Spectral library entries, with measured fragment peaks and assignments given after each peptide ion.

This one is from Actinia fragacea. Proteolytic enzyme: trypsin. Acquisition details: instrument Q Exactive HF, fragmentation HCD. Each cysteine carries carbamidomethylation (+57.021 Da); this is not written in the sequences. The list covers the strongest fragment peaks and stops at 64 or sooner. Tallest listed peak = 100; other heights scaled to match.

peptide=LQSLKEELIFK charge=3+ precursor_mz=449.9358
102.0555 4% immonium E; 120.0813 64% immonium F; 129.1027 100% y(1)-H2O; 130.0867 30% y(1)-NH3; 131.1183 54%;
147.1131 51% y(1); 171.0766 3%; 173.1289 41% SL-CO internal; 197.1288 4%; 201.1236 6% SL internal;
208.0974 11%; 210.2823 4%; 214.0981 5%; 216.0980 4% QS internal; 225.1238 15% b(2)-NH3;
242.1504 21% b(2); 242.1865 5% LK internal; 244.1662 6%; 259.0930 4% EE internal; 262.1401 3%;
276.1711 10% y(2)-H2O; 294.1817 66% y(2); 311.1721 5% b(3)-H2O; 329.1822 5% b(3); 345.2135 3%;
372.1769 9% EEL internal; 376.6681 4%; 401.2476 7%; 407.2658 10% y(3); 440.2505 4%;
445.2552 8% y(7)-NH3++; 448.2652 3%; 453.7691 20% y(7)++; 458.2613 3% SLKE internal; 458.2953 4%;
485.2620 6% EELI internal; 500.2726 6% LKEE internal; 510.3107 5% y(8)++; 520.3502 11% y(4); 551.2836 4%;
553.8271 21% y(9)++; 569.2936 8%; 600.3399 8%; 608.8508 16% y(10)-H2O++; 609.3452 40% y(10)-NH3++;
613.3558 13%; 617.8581 5% y(10)++; 649.3931 12% y(5); 655.2753 4%; 682.4191 7%;
698.3356 5%; 700.3897 8%; 751.3843 6%; 760.4240 9% y(6)-H2O; 778.4344 37% y(6);
801.4880 12%; 810.4321 4% b(7)-H2O; 811.4216 12% b(7)-NH3; 813.4746 5%; 828.4488 5% b(7);
906.5293 26% y(7); 923.5264 4% b(8)-H2O; 924.5077 8% b(8)-NH3; 1019.6053 3%
Probability correct: 99%